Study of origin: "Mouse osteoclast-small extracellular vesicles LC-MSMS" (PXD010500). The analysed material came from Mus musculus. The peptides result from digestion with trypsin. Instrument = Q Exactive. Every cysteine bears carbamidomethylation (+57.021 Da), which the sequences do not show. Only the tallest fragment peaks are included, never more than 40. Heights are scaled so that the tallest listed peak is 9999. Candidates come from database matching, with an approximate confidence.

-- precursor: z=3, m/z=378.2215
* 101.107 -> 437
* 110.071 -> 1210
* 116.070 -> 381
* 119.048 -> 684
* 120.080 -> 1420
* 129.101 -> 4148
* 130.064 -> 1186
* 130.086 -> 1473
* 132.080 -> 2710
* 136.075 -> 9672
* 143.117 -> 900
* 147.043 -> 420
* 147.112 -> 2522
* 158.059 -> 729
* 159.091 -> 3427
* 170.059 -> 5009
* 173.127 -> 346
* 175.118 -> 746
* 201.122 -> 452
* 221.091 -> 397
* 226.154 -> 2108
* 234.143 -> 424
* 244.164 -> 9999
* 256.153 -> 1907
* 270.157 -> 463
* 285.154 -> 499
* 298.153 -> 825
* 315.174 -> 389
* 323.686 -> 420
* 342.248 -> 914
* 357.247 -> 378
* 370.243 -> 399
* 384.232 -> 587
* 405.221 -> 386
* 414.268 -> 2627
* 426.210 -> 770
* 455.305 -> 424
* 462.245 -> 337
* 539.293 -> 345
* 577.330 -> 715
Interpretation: WKAGLYGLPK, probability 99%
Elemental formula: C56H85N13O12
Calculated mass: 1131.6441 Da
Explained intensity: 64%
Cleavages seen: 5 of 9
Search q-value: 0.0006
From protein: Fatty acid synthase (Fasn, P19096)
Residues: 40-49
Taxon: Mus musculus
Precursor neutral mass: 1131.643 Da
Fragment annotation:
- y1, 147.112
- y2, 244.164
- y3, 357.247
- y4, 414.268
- y5, 577.330
- y1-H2O, 129.101
- y1-NH3, 130.086
- y2-H2O, 226.154
- b2-NH3, 298.153
- b4-NH3, 426.210
- b5-NH3, 539.293
- int YG, 221.091
- int KAGL, 370.243
- Imm-K, 101.107
- Imm-Y, 136.075
- Imm-W, 159.091